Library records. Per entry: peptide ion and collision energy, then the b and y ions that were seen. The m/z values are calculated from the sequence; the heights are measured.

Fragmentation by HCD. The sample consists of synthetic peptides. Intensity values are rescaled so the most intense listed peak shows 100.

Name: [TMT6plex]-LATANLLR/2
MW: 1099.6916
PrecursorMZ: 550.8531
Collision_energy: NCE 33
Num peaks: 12
175.12 100 y1
288.20 5 y2
343.25 38 b1
401.29 3 y3
414.29 18 b2
515.34 16 b3
586.37 25 y5
687.41 13 y6
700.42 63 b5
758.45 41 y7
813.50 47 b6
926.59 24 b7

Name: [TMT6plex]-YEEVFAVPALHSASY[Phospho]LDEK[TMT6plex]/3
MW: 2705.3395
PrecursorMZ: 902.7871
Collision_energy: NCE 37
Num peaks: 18
376.28 56 y1
393.23 9 b1
505.32 44 y2
522.28 9 b2
620.35 21 y3
651.32 32 b3
679.81 17 y9 2+
733.43 17 y4
750.39 60 b4
786.92 7 b12 2+
820.40 17 y12 2+
897.46 52 b5
968.49 100 b6
1063.49 28 y6
1067.56 81 b7
1134.53 18 y7
1221.56 29 y8
1235.65 17 b9

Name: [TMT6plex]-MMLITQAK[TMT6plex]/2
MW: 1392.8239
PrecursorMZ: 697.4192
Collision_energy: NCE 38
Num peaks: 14
361.21 87 b1
376.28 51 y1
447.31 53 y2
492.25 96 b2
575.37 32 y3
605.34 100 b3
676.42 77 y4
718.42 56 b4
789.50 36 y5
819.47 19 b5
902.59 20 y6
947.53 13 b6
1018.56 8 b7
1033.63 18 y7

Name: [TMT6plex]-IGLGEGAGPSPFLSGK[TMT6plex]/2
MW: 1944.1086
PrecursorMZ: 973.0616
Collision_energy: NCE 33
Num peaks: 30
343.25 100 b1
376.28 39 y1
400.28 54 b2
433.30 70 y2
513.36 63 b3
520.33 97 y3
531.31 3 y8 2+
559.82 4 y9 2+
570.38 28 b4
595.34 1 y10 2+
623.85 2 y11 2+
633.41 34 y4
699.42 60 b5
716.89 2 y13 2+
756.45 27 b6
780.48 5 y5
801.94 6 y15 2+
827.48 44 b7
877.53 56 y6
884.50 35 b8
1061.62 24 y8
1068.59 21 b10
1118.64 31 y9
1189.68 7 y10
1246.70 16 y11
1312.71 4 b12
1375.74 2 y12
1425.79 3 b13
1432.76 4 y13
1602.87 1 y15

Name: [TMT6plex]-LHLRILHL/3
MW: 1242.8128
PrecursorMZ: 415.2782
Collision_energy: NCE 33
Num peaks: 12
132.10 19 y1
240.66 4 b2 2+
269.16 11 y2
343.25 16 b1
375.25 49 b4 2+
431.79 42 b5 2+
451.29 3 y7 2+
480.31 9 b2
488.34 100 b6 2+
556.87 50 b7 2+
764.51 3 y6
975.67 5 b6

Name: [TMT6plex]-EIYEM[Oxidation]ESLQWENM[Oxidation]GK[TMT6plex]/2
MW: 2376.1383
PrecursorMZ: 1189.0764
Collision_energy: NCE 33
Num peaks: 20
359.21 100 b1
376.28 29 y1
433.30 50 y2
472.30 87 b2
580.33 12 y3
635.36 62 b3
694.38 29 y4
764.40 75 b4
823.42 31 y5
911.44 10 b5
1009.50 29 y6
1040.48 21 b6
1127.51 17 b7
1137.56 17 y7
1240.60 12 b8
1250.64 8 y8
1337.67 10 y9
1368.66 15 b9
1466.71 6 y10
1554.73 4 b10

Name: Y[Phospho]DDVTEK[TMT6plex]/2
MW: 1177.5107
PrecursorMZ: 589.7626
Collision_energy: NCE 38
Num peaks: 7
359.06 36 b2
376.28 44 y1
474.09 13 b3
505.32 41 y2
606.37 100 y3
705.43 12 y4
820.46 8 y5

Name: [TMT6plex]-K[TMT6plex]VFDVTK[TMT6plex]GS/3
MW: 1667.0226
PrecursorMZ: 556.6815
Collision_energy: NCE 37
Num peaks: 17
106.05 3 y1
294.22 26 b1 2+
343.75 17 b2 2+
417.29 8 b3 2+
474.80 100 b4 2+
520.33 13 y3
524.33 11 b5 2+
574.86 5 b6 2+
587.43 7 b1
621.38 19 y4
720.45 34 y5
835.47 11 y6
948.59 11 b4
982.54 8 y7
1047.66 3 b5
1081.61 5 y8
1148.71 3 b6

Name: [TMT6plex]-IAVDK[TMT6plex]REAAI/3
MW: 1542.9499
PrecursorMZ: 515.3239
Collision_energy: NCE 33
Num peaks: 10
132.10 3 y1
203.14 2 y2
343.25 4 b1
414.29 3 b2
458.79 100 y6 2+
493.33 3 b5 2+
513.36 1 b3
516.31 2 y7 2+
601.36 4 y9 2+
628.39 24 b4

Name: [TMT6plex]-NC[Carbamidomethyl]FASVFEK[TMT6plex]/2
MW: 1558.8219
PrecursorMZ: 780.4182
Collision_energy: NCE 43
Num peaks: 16
344.21 85 b1
376.28 100 y1
504.24 86 b2
505.32 42 y2
651.31 74 b3
652.39 65 y3
722.35 82 b4
751.46 19 y4
809.38 95 b5
838.49 33 y5
908.45 33 b6
909.52 21 y6
1055.52 16 b7
1056.59 13 y7
1184.56 8 b8
1216.62 6 y8

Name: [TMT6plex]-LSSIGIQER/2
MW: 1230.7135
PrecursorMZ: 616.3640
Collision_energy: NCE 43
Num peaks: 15
175.12 100 y1
304.16 10 y2
343.25 39 b1
430.29 28 b2
432.22 8 y3
517.32 64 b3
545.30 4 y4
630.40 24 b4
687.42 93 b5
715.41 7 y6
800.51 15 b6
802.44 7 y7
889.47 20 y8
928.57 4 b7
1057.61 7 b8

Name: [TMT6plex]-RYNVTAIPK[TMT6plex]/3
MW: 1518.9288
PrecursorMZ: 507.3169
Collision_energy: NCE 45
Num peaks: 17
193.64 7 b1 2+
237.17 10 y2 2+
275.17 2 b2 2+
332.19 19 b3 2+
376.28 51 y1
381.73 6 b4 2+
386.27 9 b1
432.25 24 b5 2+
467.77 9 b6 2+
473.33 100 y2
549.33 3 b2
586.41 3 y3
657.45 2 y4
663.38 9 b3
762.45 4 b4
863.49 15 b5
934.53 13 b6

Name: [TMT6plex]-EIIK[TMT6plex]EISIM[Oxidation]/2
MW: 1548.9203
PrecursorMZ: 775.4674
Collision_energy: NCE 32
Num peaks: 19
166.05 8 y1
279.14 4 y2
359.21 15 b1
366.17 3 y3
471.82 8 b4 2+
472.30 12 b2
536.34 38 b5 2+
585.38 9 b3
592.89 56 b6 2+
636.40 100 b7 2+
692.94 65 b8 2+
942.64 3 b4
965.55 4 y6
1071.68 8 b5
1078.64 4 y7
1184.77 7 b6
1191.72 5 y8
1271.80 5 b7
1384.88 2 b8

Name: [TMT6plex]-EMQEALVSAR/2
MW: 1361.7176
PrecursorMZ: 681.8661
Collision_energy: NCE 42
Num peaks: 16
175.12 100 y1
246.16 14 y2
333.19 15 y3
359.21 69 b1
432.26 13 y4
490.25 32 b2
545.34 7 y5
616.38 37 y6
618.31 44 b3
745.42 10 y7
747.35 81 b4
818.39 95 b5
873.48 13 y8
931.48 38 b6
1004.52 29 y9
1030.54 4 b7